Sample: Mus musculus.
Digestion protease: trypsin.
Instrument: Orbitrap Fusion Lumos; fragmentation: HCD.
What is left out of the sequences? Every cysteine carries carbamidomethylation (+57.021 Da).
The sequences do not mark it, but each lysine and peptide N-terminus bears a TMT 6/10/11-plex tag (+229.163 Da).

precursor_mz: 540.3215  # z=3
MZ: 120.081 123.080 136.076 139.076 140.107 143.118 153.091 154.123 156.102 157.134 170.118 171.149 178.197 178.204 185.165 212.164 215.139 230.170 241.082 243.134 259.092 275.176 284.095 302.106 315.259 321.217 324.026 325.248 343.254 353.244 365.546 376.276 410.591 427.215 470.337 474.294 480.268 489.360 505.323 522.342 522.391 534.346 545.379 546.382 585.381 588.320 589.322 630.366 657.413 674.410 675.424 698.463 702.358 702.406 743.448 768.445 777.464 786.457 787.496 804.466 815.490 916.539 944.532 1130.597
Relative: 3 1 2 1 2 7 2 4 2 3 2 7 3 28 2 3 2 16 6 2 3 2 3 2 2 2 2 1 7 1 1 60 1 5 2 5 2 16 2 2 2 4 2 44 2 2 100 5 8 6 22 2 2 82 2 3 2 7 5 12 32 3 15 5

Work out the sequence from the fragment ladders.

The precursor at m/z 540.3215 with charge 3+ has a neutral mass of 1617.943 Da.

From a start of water plus a proton (19.018), the y ions read from the C-terminal end:
y1 376.276: +357.258 = K(+229.16)
y2 489.360: +113.084 = L/I
y3 546.382: +57.022 = G
y4 675.424: +129.042 = E
y5 804.466: +129.042 = E
Beyond the last y ion, up to the whole peptide (MH+): 814.48 = a gap, not read here

Series: b; read from: N-terminus; start: a proton (1.007):
b1 343.254: +342.247 = L/I with the terminal +229.16
b2 474.294: +131.040 = M
b3 589.322: +115.028 = D
b4 702.406: +113.084 = L/I
b5 815.490: +113.084 = L/I
b6 944.532: +129.042 = E
b ion 1130.597: +186.065 = a gap, perhaps W, or A + D, or E + G
Whole peptide (MH+, less water) minus the last b ion: 470.34 = a gap, perhaps K(+229.16) + L/I

Result: LMDLLEEGLK, 1617.942 Da (calculated). Telling L from I takes more than these masses.

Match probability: 0.99
Fragment annotation:
internal LE-28: 215.139
whole tag: 230.170
internal EE-18: 241.082
internal LE: 243.134
internal EE: 259.092
a1: 315.259
b1: 343.254
y1: 376.276
b2: 474.294
y2: 489.360
y3: 546.382
b3: 589.322
y4-18: 657.413
a4: 674.410
y4: 675.424
b4: 702.406
y5-18: 786.457
a5: 787.496
y5: 804.466
b5: 815.490
a6: 916.539
b6: 944.532
b8: 1130.597